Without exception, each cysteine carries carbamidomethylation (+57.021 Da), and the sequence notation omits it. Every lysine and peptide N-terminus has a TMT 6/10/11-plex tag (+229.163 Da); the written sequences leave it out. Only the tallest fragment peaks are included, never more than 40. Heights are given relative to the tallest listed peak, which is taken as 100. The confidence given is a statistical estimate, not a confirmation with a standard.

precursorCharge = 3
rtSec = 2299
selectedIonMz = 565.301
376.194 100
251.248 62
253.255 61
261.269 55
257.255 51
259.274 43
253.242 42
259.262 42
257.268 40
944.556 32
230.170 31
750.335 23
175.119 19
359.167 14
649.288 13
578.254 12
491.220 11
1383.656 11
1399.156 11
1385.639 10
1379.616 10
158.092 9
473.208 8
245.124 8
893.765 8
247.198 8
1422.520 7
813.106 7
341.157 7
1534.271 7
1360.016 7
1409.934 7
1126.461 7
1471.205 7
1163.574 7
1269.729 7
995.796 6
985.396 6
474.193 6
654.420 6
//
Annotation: {"175.119": "y1 +R", "376.194": "y4 +GGS", "491.220": "y5 +N(deam)", "578.254": "y6 +S", "649.288": "y7 +A", "750.335": "y8 +T", "944.556": "b4", "158.092": "y1-NH3", "245.124": "y2-NH3", "359.167": "y4-NH3", "473.208": "y5-H2O", "474.193": "y5-NH3", "230.170": "whole tag"}
Top candidate: KQNDTASN(deam)GGSR
Probability correct: 99%
Monoisotopic mass: 1692.8797 Da | Share of listed intensity explained: 35% | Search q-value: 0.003 | Protein's organism: Mytilus galloprovincialis | Observed mass: 1692.881 Da | Stretches of unproven order: K1-D4, G9-S11

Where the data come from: The sample was sourced from Mytilus galloprovincialis. The sample: material: oocytes; multiplexed conditions: seawater control, DMSO 1.5 M, ethylene glycol 1.5 M, each cryoprotectant with flash freezing or monitored slow freezing; fraction: 3. The protease here was trypsin. Which instrument? LTQ Orbitrap Elite.